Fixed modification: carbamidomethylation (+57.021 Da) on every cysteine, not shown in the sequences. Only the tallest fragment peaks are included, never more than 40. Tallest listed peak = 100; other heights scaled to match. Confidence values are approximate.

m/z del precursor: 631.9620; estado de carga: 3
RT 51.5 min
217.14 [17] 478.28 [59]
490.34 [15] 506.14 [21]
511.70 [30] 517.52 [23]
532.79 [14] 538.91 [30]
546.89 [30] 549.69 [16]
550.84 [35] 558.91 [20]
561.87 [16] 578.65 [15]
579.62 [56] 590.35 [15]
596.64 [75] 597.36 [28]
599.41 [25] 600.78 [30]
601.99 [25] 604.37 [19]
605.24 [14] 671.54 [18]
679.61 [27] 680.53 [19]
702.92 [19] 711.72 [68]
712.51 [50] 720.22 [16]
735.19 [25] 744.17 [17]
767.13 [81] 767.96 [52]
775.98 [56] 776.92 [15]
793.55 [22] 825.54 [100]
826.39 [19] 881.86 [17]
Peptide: MLVQCM[Oxidation]QDQEHPSIR[Label:13C(6)] 90%
PTMs: oxidation on M6 and a heavy SILAC label on R15
Theoretical neutral mass: 1892.8639 Da
Error: +0.2 ppm
Observed mass: 1892.864 Da
Stretches of unproven order: C5-D8, E10-H11, P12-R15
Peak annotations:
217.14 [17](a2) 478.28 [59](y4)
490.34 [15](?) 506.14 [21](?)
511.70 [30](b8²⁺) 517.52 [23](?)
532.79 [14](?) 538.91 [30](?)
546.89 [30](?) 549.69 [16](?)
550.84 [35](y13³⁺) 558.91 [20](?)
561.87 [16](?) 578.65 [15](?)
579.62 [56](?) 590.35 [15](?)
596.64 [75](?) 597.36 [28](y5-H2O)
599.41 [25](?) 600.78 [30](?)
601.99 [25](?) 604.37 [19](?)
605.24 [14](?) 671.54 [18](?)
679.61 [27](?) 680.53 [19](?)
702.92 [19](y11-H2O²⁺) 711.72 [68](y11²⁺)
712.51 [50](?) 720.22 [16](?)
735.19 [25](?) 744.17 [17](y6)
767.13 [81](?) 767.96 [52](?)
775.98 [56](y12²⁺) 776.92 [15](?)
793.55 [22](?) 825.54 [100](y13²⁺)
826.39 [19](?) 881.86 [17](y14²⁺)

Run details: The analysed material came from Homo sapiens. Proteolytic enzyme: trypsin. The peptide ions were fragmented by CID; the mass spectrometer was LTQ Orbitrap Velos. Fragment m/z values are accurate only to about 0.5.